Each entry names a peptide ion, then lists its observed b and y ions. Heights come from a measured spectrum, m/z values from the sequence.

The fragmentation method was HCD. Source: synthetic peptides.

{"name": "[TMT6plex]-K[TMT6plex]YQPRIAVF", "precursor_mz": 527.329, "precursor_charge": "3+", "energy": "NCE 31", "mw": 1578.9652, "data": [[166.086, 63, "y1"], [265.155, 15, "y2"], [294.218, 23, "b1++"], [375.749, 17, "b2++"], [439.779, 100, "b3++"], [488.305, 6, "b4++"], [566.356, 10, "b5++"], [622.898, 6, "b6++"], [658.416, 65, "b7++"], [702.430, 54, "y6"], [707.950, 65, "b8++"], [830.488, 12, "y7"], [878.550, 4, "b3"], [993.552, 33, "y8"]]}

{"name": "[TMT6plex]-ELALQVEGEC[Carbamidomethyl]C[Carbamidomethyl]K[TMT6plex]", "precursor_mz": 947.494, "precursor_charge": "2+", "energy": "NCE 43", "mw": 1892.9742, "data": [[359.213, 100, "b1"], [376.276, 20, "y1"], [472.297, 72, "b2"], [536.306, 11, "y2"], [543.334, 76, "b3"], [656.418, 29, "b4"], [696.337, 12, "y3"], [784.477, 22, "b5"], [825.380, 4, "y4"], [882.401, 12, "y5"], [883.545, 4, "b6"], [1011.444, 6, "y6"], [1012.588, 2, "b7"], [1110.512, 4, "y7"], [1238.571, 2, "y8"]]}

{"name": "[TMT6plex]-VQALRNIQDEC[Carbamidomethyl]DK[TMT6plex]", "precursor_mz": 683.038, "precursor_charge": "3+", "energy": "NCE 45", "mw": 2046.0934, "data": [[329.239, 52, "b1"], [376.276, 100, "y1"], [399.263, 17, "b5++"], [456.285, 16, "b6++"], [457.297, 75, "b2"], [491.303, 23, "y2"], [528.334, 92, "b3"], [576.856, 7, "b8++"], [634.370, 28, "b9++"], [641.418, 41, "b4"], [651.333, 24, "y3"], [698.891, 5, "b10++"], [778.906, 2, "b11++"], [780.376, 21, "y4"], [797.519, 5, "b5"], [836.420, 5, "b12++"], [859.938, 2, "y12++"], [895.403, 13, "y5"], [911.562, 5, "b6"], [1023.461, 9, "y6"], [1136.546, 4, "y7"], [1152.705, 2, "b8"], [1267.732, 11, "b9"], [1718.869, 4, "y12"]]}

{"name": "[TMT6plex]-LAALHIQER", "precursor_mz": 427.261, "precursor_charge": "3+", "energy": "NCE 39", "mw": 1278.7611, "data": [[175.119, 26, "y1"], [304.162, 6, "y2"], [341.685, 14, "y5++"], [343.254, 19, "b1"], [368.239, 7, "b5++"], [414.291, 54, "b2"], [432.220, 32, "y3"], [485.328, 100, "b3"], [545.304, 54, "y4"], [598.413, 44, "b4"], [682.363, 13, "y5"], [735.471, 2, "b5"], [795.447, 2, "y6"], [866.484, 1, "y7"], [937.521, 1, "y8"]]}

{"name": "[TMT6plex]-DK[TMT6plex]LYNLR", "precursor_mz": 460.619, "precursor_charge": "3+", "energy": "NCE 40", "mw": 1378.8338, "data": [[175.119, 100, "y1"], [288.203, 11, "y2"], [345.197, 35, "b1"], [351.731, 41, "b2++"], [402.246, 10, "y3"], [408.273, 72, "b3++"], [489.805, 66, "b4++"], [518.329, 41, "y6++"], [546.826, 87, "b5++"], [565.309, 15, "y4"], [603.368, 23, "b6++"], [678.393, 11, "y5"], [815.539, 2, "b3"], [1092.645, 3, "b5"]]}

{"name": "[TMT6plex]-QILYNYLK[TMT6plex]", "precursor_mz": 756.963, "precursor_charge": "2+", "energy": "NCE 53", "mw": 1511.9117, "data": [[358.229, 100, "b1"], [376.276, 11, "y1"], [471.313, 23, "b2"], [489.360, 3, "y2"], [584.397, 9, "b3"], [652.423, 1, "y3"], [747.460, 1, "b4"], [861.503, 1, "b5"]]}

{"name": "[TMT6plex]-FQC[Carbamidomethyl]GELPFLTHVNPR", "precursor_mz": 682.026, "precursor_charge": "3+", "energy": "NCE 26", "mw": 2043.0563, "data": [[272.172, 6, "y2"], [311.675, 12, "y5++"], [362.198, 12, "y6++"], [386.215, 12, "y3"], [418.741, 12, "y7++"], [485.283, 19, "y4"], [505.297, 6, "b2"], [540.801, 100, "y9++"], [597.343, 19, "y10++"], [622.342, 31, "y5"], [665.328, 6, "b3"], [722.349, 12, "b4"], [723.390, 50, "y6"], [780.398, 6, "b11++"], [829.932, 6, "b12++"], [836.474, 19, "y7"], [851.392, 75, "b5"], [886.953, 6, "b13++"], [964.476, 88, "b6"], [983.542, 12, "y8"], [1080.595, 62, "y9"], [1208.597, 12, "b8"]]}